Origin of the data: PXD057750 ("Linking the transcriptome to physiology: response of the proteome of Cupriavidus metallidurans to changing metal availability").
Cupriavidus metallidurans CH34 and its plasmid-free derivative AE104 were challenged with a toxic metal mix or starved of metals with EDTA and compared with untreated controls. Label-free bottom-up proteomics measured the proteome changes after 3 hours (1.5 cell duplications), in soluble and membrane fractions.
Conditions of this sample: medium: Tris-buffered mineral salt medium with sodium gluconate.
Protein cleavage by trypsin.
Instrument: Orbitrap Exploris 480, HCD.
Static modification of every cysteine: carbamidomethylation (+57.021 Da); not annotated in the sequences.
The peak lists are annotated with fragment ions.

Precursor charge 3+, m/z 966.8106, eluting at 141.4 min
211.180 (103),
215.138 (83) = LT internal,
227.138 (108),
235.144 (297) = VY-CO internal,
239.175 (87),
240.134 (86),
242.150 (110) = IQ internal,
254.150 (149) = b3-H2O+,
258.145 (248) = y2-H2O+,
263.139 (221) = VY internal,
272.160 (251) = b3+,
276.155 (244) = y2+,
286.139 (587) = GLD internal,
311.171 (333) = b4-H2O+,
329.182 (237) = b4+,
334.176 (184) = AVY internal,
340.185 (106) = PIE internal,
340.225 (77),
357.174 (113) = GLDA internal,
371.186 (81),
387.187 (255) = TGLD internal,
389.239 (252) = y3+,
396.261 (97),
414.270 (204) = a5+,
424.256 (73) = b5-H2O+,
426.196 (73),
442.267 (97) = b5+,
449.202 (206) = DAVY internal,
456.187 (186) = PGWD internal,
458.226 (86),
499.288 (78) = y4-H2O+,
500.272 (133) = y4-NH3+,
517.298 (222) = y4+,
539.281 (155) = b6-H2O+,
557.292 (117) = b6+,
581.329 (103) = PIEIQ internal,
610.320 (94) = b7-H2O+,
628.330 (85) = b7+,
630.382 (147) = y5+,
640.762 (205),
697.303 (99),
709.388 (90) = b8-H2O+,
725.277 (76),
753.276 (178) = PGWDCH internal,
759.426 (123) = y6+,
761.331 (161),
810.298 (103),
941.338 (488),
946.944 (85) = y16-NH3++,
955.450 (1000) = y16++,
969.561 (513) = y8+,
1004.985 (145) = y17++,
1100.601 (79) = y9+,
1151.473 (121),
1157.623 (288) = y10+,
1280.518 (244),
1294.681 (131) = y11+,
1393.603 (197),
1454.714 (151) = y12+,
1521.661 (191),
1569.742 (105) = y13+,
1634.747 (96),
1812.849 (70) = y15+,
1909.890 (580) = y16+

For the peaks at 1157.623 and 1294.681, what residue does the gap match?
The two peaks differ by 137.058; this matches histidine (H), residue mass 137.059.

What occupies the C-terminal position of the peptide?
Lysine (K).

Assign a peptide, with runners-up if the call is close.
GLTGLDAVYVPGWDCHGMPIEIQIEK
Est. probability: 0.99
Close rivals: none in contention

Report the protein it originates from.
Isoleucine--tRNA ligase (ileS, Q1LJB8), residues 91 to 116.

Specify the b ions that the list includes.
b3, b4, b5, b6 and b7.